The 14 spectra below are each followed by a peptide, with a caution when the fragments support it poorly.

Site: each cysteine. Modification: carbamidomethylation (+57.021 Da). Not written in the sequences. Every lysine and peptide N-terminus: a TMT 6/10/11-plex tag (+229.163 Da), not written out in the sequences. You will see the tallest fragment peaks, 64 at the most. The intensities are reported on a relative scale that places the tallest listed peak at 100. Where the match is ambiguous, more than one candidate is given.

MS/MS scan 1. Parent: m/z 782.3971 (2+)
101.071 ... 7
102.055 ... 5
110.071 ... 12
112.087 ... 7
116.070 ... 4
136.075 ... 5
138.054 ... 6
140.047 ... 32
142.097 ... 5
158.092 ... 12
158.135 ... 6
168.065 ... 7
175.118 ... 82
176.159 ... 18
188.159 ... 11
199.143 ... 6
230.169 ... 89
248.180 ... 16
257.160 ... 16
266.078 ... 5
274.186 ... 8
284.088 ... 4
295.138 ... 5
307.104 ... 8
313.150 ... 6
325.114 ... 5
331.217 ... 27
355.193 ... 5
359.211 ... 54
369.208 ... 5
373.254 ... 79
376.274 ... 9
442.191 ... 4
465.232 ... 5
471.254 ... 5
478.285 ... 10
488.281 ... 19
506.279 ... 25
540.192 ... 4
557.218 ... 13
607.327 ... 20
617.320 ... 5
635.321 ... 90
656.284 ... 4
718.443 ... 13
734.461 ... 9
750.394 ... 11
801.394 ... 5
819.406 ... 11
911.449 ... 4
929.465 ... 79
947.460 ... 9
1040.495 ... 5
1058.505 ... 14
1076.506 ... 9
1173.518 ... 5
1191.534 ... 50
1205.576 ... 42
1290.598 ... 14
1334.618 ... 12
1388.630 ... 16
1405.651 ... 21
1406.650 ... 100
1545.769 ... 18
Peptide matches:
1. EFEPSQEDVVR (prob. 0.99)
Precursor mass error: +1.1 ppm | Bond coverage: 9 of 10 | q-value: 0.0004 | Protein's organism: Nematostella vectensis
Ion assignments: 635.321 is b3; 230.169 is intact tag; 175.118 is y1; 373.254 is y3; 929.465 is y8; 359.211 is b1; 1191.534 is b8; 1205.576 is y10; 331.217 is a1; 506.279 is b2; 607.327 is a3; 488.281 is y4; 257.160 is y2-NH3; 1290.598 is b9; 1058.505 is y9; 557.218 is int. PSQED; 158.092 is y1-NH3; 819.406 is b5; 478.285 is a2; 1076.506 is b7; 947.460 is b6; 274.186 is y2; 101.071 is imm(Q); 112.087 is imm(R-NH3); 313.150 is int. PSQ; 199.143 is int. VV; 617.320 is y5; 471.254 is y4-NH3; 465.232 is y8++; 295.138 is int. PSQ-H2O; 1040.495 is y9-H2O; 1173.518 is b8-H2O; 102.055 is imm(E); 801.394 is b5-H2O; 442.191 is int. EPSQ; 656.284 is int. PSQEDV; 911.449 is y8-H2O

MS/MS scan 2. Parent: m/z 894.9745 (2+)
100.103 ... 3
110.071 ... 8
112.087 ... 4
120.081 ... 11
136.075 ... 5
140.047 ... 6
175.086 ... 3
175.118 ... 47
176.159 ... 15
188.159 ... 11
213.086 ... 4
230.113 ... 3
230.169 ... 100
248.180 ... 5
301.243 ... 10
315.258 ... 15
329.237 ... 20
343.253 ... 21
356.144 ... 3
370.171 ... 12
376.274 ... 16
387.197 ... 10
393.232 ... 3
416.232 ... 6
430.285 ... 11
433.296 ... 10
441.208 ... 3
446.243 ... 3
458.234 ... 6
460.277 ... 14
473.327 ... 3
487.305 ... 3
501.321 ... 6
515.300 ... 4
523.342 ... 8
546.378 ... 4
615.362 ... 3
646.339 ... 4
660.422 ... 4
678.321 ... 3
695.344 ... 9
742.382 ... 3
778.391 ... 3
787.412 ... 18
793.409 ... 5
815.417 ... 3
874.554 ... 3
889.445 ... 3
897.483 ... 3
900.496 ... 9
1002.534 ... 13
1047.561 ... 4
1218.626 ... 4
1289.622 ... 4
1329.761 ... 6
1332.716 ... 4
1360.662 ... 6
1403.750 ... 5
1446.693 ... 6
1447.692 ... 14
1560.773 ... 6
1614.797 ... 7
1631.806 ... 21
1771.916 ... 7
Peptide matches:
1. LSANGDLFGNLAPDR (prob. 0.99)
Precursor mass error: -1.4 ppm | Bond coverage: 11 of 14 | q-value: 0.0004 | Protein's organism: Nematostella vectensis
Ion assignments: 230.169 is intact tag; 175.118 is y1; 343.253 is b1; 787.412 is b6; 315.258 is a1; 1002.534 is y9; 370.171 is y3-NH3; 430.285 is b2; 120.081 is imm(F); 387.197 is y3; 900.496 is b7; 501.321 is b3; 1446.693 is y14; 458.234 is y4; 1218.626 is b10; 1047.561 is b8; 112.087 is imm(R-NH3); 615.362 is b4; 473.327 is a3; 742.382 is y7; 889.445 is y8; 441.208 is y4-NH3

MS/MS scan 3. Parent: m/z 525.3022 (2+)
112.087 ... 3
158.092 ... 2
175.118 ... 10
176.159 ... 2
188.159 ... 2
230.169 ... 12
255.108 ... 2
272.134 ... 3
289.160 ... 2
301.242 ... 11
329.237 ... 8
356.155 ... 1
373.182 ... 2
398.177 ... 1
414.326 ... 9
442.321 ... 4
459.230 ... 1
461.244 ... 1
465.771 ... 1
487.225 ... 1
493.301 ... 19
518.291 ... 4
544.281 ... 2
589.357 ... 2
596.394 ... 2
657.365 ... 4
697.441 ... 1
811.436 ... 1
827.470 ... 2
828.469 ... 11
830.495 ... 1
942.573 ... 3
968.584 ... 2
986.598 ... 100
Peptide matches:
1. VIM(ox)ATNR (prob. 0.50)
2. VLM(ox)ATNR (prob. 0.50)
I/L variants: identical fragment masses.
Ion assignments for the first candidate: 493.301 is parent-CH4SO++; 230.169 is intact tag; 301.242 is a1; 175.118 is y1; 414.326 is a2; 329.237 is b1; 442.321 is b2; 657.365 is y6-CH4SO; 112.087 is imm(R-NH3); 272.134 is y2-NH3; 596.394 is b4-CH4SO; 158.092 is y1-NH3; 544.281 is y5-CH4SO; 373.182 is y3-NH3; 289.160 is y2; 589.357 is b3; 697.441 is b5-CH4SO; 461.244 is y4

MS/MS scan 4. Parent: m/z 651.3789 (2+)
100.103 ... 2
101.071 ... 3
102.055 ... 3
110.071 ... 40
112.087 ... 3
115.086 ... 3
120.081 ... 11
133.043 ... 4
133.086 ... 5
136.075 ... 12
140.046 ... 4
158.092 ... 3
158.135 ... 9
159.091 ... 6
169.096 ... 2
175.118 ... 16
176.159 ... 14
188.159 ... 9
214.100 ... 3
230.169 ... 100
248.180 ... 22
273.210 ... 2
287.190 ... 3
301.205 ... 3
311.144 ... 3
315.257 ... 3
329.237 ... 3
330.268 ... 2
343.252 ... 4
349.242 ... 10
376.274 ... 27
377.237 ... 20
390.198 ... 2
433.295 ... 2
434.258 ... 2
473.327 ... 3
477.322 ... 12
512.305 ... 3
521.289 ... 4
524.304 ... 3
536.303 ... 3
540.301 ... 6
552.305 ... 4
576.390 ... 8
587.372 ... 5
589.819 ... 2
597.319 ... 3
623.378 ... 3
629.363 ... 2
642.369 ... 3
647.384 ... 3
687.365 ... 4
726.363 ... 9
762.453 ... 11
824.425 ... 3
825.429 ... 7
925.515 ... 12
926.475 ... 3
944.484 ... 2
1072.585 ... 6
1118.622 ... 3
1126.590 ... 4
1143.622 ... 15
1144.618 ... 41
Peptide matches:
1. FYGEVTK (prob. 0.99)
Precursor mass error: -0.0 ppm | Bond coverage: 6 of 6 | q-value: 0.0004 | Protein's organism: Nematostella vectensis
Ion assignments: 230.169 is intact tag; 376.274 is y1; 377.237 is b1; 477.322 is y2; 136.075 is imm(Y); 925.515 is y6; 120.081 is imm(F); 762.453 is y5; 349.242 is a1; 726.363 is b4; 576.390 is y3; 825.429 is b5; 540.301 is b2; 597.319 is b3; 642.369 is parent-H2O++; 102.055 is imm(E); 926.475 is b6; 512.305 is a2

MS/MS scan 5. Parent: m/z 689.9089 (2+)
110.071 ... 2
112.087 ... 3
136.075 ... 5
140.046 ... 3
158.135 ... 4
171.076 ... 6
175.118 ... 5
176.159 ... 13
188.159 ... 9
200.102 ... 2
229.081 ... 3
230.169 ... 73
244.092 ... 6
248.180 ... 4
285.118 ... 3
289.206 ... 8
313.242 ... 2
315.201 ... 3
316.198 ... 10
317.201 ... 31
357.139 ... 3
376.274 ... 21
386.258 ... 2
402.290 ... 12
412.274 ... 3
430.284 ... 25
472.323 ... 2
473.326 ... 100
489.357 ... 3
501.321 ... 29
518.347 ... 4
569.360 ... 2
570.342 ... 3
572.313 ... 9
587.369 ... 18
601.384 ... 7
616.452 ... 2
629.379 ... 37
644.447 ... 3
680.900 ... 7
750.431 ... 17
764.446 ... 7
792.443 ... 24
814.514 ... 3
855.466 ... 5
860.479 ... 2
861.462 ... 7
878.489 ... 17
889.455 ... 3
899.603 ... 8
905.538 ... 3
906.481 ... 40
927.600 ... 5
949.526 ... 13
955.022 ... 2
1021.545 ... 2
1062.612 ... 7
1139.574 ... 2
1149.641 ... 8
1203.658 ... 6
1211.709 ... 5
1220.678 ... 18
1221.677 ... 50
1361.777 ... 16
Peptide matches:
1. SLAQYNPK (prob. 0.99)
Precursor mass error: +0.8 ppm | Bond coverage: 7 of 7 | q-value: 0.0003 | Protein's organism: Nematostella vectensis
Ion assignments: 473.326 is y2; 230.169 is intact tag; 906.481 is b6; 629.379 is b4; 317.201 is b1; 501.321 is b3; 430.284 is b2; 792.443 is b5; 376.274 is y1; 587.369 is y3; 878.489 is y5; 750.431 is y4; 949.526 is y6; 402.290 is a2; 289.206 is a1; 601.384 is a4; 680.900 is parent-H2O++; 764.446 is a5; 1062.612 is y7; 861.462 is y5-NH3; 136.075 is imm(Y); 570.342 is y3-NH3; 889.455 is b6-NH3; 412.274 is b2-H2O; 200.102 is int. AQ; 569.360 is y3-H2O

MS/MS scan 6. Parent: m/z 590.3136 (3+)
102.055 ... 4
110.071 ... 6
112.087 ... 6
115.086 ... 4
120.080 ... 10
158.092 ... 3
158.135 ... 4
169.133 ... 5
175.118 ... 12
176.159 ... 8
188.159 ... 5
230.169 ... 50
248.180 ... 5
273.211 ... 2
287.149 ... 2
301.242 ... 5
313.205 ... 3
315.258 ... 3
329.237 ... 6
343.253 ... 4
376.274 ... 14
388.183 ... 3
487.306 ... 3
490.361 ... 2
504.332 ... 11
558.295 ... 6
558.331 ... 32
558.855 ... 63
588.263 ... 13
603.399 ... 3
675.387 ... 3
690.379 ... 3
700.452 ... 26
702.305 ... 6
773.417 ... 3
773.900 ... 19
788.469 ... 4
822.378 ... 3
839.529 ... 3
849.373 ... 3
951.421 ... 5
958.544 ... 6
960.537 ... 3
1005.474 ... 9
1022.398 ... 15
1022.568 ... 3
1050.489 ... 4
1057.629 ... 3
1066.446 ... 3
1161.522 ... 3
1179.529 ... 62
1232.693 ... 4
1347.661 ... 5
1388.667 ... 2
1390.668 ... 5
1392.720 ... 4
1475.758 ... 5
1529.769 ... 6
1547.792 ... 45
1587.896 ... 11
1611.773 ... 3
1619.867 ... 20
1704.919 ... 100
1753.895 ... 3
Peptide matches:
1. M(ox)CDNFRPVQK (prob. 0.90)
Precursor mass error: +1.3 ppm | Bond coverage: 6 of 9 | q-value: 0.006 | Protein's organism: Nematostella vectensis
Ion assignments: 230.169 is intact tag; 700.452 is y4; 376.274 is y1; 588.263 is b3-CH4SO; 504.332 is y2; 120.080 is imm(F); 1005.474 is b6-CH4SO; 702.305 is b4-CH4SO; 112.087 is imm(R-NH3); 1232.693 is y8; 1392.720 is y9; 487.306 is y2-NH3; 839.529 is y5-NH3; 849.373 is b5-CH4SO; 603.399 is y3

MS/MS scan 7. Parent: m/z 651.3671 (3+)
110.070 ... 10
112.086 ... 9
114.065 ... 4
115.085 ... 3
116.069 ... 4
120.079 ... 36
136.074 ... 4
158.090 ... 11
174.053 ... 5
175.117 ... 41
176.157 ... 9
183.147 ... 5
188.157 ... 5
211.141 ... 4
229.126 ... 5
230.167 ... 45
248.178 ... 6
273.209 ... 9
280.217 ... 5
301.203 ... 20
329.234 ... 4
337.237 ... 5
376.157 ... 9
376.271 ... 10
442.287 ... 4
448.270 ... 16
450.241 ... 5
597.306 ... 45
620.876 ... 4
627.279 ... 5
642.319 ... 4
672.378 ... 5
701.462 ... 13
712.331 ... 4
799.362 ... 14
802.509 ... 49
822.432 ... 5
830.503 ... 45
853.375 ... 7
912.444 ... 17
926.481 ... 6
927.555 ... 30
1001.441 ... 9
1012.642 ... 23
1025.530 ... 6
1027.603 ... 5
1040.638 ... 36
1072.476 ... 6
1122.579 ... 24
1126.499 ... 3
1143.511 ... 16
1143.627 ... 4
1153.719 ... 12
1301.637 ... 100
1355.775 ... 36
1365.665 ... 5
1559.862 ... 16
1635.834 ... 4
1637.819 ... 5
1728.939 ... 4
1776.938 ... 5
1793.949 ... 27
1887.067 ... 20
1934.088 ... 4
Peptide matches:
1. KNEPIISDFGFAR (prob. 0.99)
Precursor mass error: -7.1 ppm | Bond coverage: 11 of 12 | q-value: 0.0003 | Protein's organism: Nematostella vectensis
Ion assignments: 802.509 is a3; 830.503 is b3; 230.167 is intact tag; 597.306 is y5; 175.117 is y1; 1355.775 is b8; 120.079 is imm(F); 1040.638 is b5; 927.555 is b4; 1122.579 is y10; 1012.642 is a5; 912.444 is y8; 1559.862 is b10; 799.362 is y7; 701.462 is b2; 1153.719 is b6; 158.090 is y1-NH3; 112.086 is imm(R-NH3); 1025.530 is y9; 1365.665 is y12; 229.126 is y2-NH3; 450.241 is y4; 183.147 is int. PI-CO; 712.331 is y6; 211.141 is int. PI; 620.876 is b7++

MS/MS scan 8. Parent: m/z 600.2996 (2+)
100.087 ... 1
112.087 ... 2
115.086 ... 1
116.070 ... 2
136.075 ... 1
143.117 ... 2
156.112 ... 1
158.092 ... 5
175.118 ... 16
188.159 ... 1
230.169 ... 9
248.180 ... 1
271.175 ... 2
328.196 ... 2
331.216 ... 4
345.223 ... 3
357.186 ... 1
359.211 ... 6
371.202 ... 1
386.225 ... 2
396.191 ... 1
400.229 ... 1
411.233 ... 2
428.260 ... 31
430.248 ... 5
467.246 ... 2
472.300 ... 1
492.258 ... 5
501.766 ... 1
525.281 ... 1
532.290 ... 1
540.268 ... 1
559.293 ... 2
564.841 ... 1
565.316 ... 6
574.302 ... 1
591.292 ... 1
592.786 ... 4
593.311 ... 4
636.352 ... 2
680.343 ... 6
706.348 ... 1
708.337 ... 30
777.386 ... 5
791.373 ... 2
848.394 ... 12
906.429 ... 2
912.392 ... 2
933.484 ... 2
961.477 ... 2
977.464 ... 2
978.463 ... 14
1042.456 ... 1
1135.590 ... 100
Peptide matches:
1. EAYDM(ox)GIR (prob. 0.99)
Precursor mass error: -0.7 ppm | Bond coverage: 7 of 7 | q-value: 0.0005 | Protein's organism: Nematostella vectensis
Ion assignments: 428.260 is y4-CH4SO; 708.337 is b4; 175.118 is y1; 848.394 is b6-CH4SO; 230.169 is intact tag; 680.343 is a4; 359.211 is b1; 565.316 is a3; 777.386 is y7-CH4SO; 158.092 is y1-NH3; 430.248 is b2; 492.258 is y4; 331.216 is a1; 593.311 is b3; 345.223 is y3; 912.392 is b6; 791.373 is b5-CH4SO; 271.175 is y2-NH3; 961.477 is b7-CH4SO; 112.087 is imm(R-NH3); 328.196 is y3-NH3; 136.075 is imm(Y); 706.348 is y6-CH4SO; 591.292 is parent-H2O++

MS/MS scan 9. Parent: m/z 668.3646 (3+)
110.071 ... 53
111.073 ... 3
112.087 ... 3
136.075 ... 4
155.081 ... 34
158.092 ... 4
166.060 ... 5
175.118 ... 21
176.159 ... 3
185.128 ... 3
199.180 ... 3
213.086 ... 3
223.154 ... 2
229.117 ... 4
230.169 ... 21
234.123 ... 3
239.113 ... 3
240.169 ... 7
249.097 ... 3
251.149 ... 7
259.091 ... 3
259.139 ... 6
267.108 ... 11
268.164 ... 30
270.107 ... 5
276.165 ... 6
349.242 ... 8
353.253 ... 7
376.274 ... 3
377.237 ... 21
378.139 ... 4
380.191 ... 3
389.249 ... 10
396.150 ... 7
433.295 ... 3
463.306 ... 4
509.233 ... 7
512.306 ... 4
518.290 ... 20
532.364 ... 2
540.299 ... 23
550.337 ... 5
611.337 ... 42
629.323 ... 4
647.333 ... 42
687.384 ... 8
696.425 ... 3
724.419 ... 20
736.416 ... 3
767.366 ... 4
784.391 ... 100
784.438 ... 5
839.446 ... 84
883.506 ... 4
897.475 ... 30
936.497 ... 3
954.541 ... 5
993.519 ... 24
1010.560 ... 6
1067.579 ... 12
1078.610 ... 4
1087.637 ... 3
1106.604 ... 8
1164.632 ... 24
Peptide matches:
1. FYALDPGLIHEEITR (prob. 0.99)
Precursor mass error: -0.3 ppm | Bond coverage: 14 of 14 | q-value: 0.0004 | Protein's organism: Nematostella vectensis
Ion assignments: 784.391 is y6; 839.446 is b5; 110.071 is imm(H); 611.337 is b3; 647.333 is y5; 155.081 is int. PG; 268.164 is int. PGL; 897.475 is y7; 1164.632 is y10; 993.519 is b7; 540.299 is b2; 377.237 is b1; 230.169 is intact tag; 175.118 is y1; 724.419 is b4; 518.290 is y4; 1067.579 is y9; 267.108 is int. HE; 389.249 is y3; 349.242 is a1; 1106.604 is b8; 251.149 is int. IH; 396.150 is int. HEE; 509.233 is int. IHEE; 259.139 is y2-NH3; 276.165 is y2; 1010.560 is y8; 270.107 is int. DPG; 767.366 is y6-NH3; 512.306 is a2; 1078.610 is a8; 629.323 is y5-H2O; 136.075 is imm(Y); 158.092 is y1-NH3; 229.117 is int. LD; 378.139 is int. HEE-H2O; 213.086 is int. DP; 239.113 is int. HE-CO; 112.087 is imm(R-NH3); 249.097 is int. HE-H2O; 185.128 is int. AL; 259.091 is int. EE; 936.497 is b6; 380.191 is int. IHE; 111.073 is imm(H) isotope; 696.425 is a4; 223.154 is int. IH-CO

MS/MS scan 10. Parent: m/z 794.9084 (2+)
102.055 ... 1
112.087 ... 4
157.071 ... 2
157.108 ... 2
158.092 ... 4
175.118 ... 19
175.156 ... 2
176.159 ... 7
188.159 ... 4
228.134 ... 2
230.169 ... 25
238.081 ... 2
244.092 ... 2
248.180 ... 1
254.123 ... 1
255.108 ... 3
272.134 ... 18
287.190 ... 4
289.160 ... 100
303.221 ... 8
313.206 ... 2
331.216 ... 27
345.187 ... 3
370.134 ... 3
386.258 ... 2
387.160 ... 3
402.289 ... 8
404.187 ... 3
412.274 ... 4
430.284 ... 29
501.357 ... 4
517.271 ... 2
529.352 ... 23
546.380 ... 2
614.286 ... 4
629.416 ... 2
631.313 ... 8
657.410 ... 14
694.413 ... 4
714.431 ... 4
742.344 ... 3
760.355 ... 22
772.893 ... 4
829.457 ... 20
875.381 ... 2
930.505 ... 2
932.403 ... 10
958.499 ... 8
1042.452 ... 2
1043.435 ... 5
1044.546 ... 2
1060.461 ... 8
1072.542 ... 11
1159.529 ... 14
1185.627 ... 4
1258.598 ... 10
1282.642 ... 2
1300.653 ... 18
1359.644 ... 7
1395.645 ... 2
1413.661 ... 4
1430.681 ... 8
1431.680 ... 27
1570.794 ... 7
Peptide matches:
1. TVVQGDENIDNR (prob. 0.99)
Precursor mass error: -2.1 ppm | Bond coverage: 11 of 11 | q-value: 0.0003 | Protein's organism: Nematostella vectensis
Ion assignments: 289.160 is y2; 430.284 is b2; 331.216 is b1; 230.169 is intact tag; 529.352 is b3; 760.355 is y6; 829.457 is b6; 175.118 is y1; 1300.653 is b10; 272.134 is y2-NH3; 657.410 is b4; 1159.529 is y10; 1072.542 is b8; 932.403 is y8; 1258.598 is y11; 303.221 is a1; 631.313 is y5; 1060.461 is y9; 402.289 is a2; 958.499 is b7; 1043.435 is y9-NH3; 158.092 is y1-NH3; 501.357 is a3; 112.087 is imm(R-NH3); 1185.627 is b9; 412.274 is b2-H2O; 614.286 is y5-NH3; 714.431 is b5; 404.187 is y3; 387.160 is y3-NH3; 742.344 is y6-H2O; 629.416 is a4; 930.505 is a7; 875.381 is y7; 517.271 is y4; 228.134 is int. VQ; 1042.452 is y9-H2O; 1044.546 is a8; 1282.642 is b10-H2O; 244.092 is int. EN; 157.108 is y1-H2O; 102.055 is imm(E)

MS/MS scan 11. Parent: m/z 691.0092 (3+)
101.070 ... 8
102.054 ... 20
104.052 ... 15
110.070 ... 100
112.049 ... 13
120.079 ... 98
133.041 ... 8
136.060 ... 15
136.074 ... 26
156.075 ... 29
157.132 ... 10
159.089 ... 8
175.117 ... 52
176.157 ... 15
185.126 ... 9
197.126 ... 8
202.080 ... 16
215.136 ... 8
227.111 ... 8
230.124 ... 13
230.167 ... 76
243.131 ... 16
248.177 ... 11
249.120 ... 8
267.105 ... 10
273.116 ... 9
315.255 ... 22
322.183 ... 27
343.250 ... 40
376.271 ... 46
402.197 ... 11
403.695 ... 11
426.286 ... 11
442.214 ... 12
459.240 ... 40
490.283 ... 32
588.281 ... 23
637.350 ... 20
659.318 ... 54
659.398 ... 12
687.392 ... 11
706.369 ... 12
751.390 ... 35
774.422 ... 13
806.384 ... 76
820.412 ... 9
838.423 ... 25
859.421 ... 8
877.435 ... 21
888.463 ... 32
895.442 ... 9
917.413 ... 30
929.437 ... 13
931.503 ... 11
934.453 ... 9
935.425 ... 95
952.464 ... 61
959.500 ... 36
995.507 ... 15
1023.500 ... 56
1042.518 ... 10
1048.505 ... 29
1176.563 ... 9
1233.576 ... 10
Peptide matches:
1. IM(ox)FNSGGAIEFAEHFR (prob. 0.99)
Precursor mass error: -6.7 ppm | Bond coverage: 15 of 15 | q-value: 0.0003 | Protein's organism: Nematostella vectensis
Ion assignments: 110.070 is imm(H); 120.079 is imm(F); 935.425 is y7; 230.167 is intact tag; 806.384 is y6; 952.464 is b7; 1023.500 is b8; 659.318 is y5; 175.117 is y1; 459.240 is y3; 343.250 is b1; 959.500 is b8-CH4SO; 751.390 is b4; 490.283 is b2; 888.463 is b7-CH4SO; 917.413 is y7-H2O; 1048.505 is y8; 322.183 is y2; 838.423 is b5; 588.281 is y4; 315.255 is a1; 877.435 is b6-H2O; 102.054 is imm(E); 637.350 is b3; 243.131 is int. IE; 202.080 is int. NS; 104.052 is imm(M); 995.507 is a8; 230.124 is y3++; 774.422 is b5-CH4SO; 442.214 is y3-NH3; 426.286 is b2-CH4SO; 687.392 is b4-CH4SO; 403.695 is y6++; 157.132 is int. AI-CO; 267.105 is int. EH; 1233.576 is y11; 185.126 is int. AI; 273.116 is int. SGGA; 934.453 is b7-H2O; 820.412 is b5-H2O; 895.442 is b6; 1176.563 is y10; 215.136 is int. IE-CO

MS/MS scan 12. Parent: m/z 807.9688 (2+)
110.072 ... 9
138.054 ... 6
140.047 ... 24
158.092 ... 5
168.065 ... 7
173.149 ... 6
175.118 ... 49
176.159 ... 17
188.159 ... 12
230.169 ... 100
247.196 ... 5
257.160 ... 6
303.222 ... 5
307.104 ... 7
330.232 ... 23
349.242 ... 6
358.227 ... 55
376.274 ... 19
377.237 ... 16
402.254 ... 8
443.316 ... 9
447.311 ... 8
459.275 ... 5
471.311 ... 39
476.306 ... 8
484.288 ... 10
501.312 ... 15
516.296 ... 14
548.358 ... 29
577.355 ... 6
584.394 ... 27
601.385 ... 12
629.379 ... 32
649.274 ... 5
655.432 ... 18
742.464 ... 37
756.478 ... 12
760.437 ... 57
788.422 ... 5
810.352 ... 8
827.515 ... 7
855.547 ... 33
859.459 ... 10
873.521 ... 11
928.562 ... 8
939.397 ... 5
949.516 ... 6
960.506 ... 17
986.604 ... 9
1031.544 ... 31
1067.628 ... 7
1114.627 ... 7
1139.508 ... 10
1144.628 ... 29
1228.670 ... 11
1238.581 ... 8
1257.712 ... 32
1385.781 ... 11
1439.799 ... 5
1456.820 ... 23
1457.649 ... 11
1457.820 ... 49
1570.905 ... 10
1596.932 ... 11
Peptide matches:
1. QLLATATGENIVR (prob. 0.99)
Precursor mass error: -4.5 ppm | Bond coverage: 10 of 12 | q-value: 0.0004 | Protein's organism: Nematostella vectensis
Ion assignments: 230.169 is intact tag; 358.227 is b1; 175.118 is y1; 471.311 is b2; 1257.712 is y12; 1031.544 is y10; 1144.628 is y11; 584.394 is b3; 330.232 is a1; 655.432 is b4; 960.506 is y9; 501.312 is y4; 756.478 is b5; 1228.670 is b10; 484.288 is y4-NH3; 859.459 is y8; 443.316 is a2; 928.562 is b7; 827.515 is b6; 1114.627 is b9; 257.160 is y2-NH3; 158.092 is y1-NH3; 788.422 is y7

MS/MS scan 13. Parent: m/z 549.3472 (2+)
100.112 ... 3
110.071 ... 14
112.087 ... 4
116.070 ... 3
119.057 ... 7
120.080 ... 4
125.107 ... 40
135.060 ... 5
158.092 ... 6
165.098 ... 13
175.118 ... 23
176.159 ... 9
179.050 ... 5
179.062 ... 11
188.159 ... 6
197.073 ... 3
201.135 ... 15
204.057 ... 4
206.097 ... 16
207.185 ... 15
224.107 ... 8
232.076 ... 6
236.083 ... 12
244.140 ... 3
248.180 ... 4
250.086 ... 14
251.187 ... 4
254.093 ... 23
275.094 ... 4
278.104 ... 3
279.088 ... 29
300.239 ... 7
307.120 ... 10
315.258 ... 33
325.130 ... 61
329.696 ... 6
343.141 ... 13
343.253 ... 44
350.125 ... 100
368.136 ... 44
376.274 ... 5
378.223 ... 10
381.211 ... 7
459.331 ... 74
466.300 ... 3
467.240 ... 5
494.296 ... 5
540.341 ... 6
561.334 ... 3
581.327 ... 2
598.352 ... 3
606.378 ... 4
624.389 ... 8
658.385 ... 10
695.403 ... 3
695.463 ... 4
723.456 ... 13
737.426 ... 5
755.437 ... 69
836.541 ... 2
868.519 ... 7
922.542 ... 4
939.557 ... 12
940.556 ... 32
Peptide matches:
1. LPPSVISR (prob. 0.99)
Precursor mass error: -0.8 ppm | Bond coverage: 7 of 7 | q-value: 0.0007 | Protein's organism: Nematostella vectensis
Ion assignments: 755.437 is y7; 343.253 is b1; 315.258 is a1; 175.118 is y1; 723.456 is b5; 658.385 is y6; 378.223 is y7++; 624.389 is b4; 381.211 is int. PPSV; 540.341 is parent-H2O++; 158.092 is y1-NH3; 329.696 is y6++; 737.426 is y7-H2O; 494.296 is int. PPSVI; 606.378 is b4-H2O; 112.087 is imm(R-NH3); 695.463 is a5; 244.140 is y2-H2O; 561.334 is y5; 581.327 is int. PPSVIS; 836.541 is b6

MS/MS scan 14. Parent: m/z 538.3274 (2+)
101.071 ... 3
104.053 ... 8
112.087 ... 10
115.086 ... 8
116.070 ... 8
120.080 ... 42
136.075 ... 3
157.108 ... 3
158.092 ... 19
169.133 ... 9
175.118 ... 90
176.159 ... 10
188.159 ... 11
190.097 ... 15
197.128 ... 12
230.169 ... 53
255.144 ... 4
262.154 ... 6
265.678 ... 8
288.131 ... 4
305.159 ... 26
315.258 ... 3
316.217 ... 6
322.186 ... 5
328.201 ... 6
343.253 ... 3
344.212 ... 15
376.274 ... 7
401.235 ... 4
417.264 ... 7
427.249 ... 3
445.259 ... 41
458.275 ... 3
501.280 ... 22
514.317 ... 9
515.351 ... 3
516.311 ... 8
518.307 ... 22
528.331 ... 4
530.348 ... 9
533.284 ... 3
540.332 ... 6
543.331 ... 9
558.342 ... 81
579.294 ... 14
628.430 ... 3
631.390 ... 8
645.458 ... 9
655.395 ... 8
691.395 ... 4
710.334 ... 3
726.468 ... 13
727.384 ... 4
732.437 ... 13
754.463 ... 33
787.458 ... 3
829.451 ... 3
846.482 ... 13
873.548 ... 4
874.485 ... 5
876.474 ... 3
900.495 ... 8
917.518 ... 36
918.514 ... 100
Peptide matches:
1. NTLPVFR (prob. 0.99)
Precursor mass error: +1.3 ppm | Bond coverage: 6 of 6 | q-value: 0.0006 | Protein's organism: Nematostella vectensis
Ion assignments: 175.118 is y1; 558.342 is b3; 230.169 is intact tag; 120.080 is imm(F); 445.259 is b2; 754.463 is b5; 305.159 is y2-NH3; 501.280 is y4-NH3; 518.307 is y4; 158.092 is y1-NH3; 344.212 is b1; 732.437 is y6; 726.468 is a5; 197.128 is int. PV; 112.087 is imm(R-NH3); 169.133 is int. PV-CO; 530.348 is a3; 655.395 is b4; 631.390 is y5; 417.264 is a2; 316.217 is a1; 540.332 is b3-H2O; 322.186 is y2; 427.249 is b2-H2O; 157.108 is y1-H2O

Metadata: Sample from Nematostella vectensis. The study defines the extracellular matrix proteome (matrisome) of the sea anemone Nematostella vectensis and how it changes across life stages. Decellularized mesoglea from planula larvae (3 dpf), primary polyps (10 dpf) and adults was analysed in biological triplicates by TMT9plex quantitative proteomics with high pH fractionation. The digesting enzyme was trypsin. Acquisition was done on Q Exactive.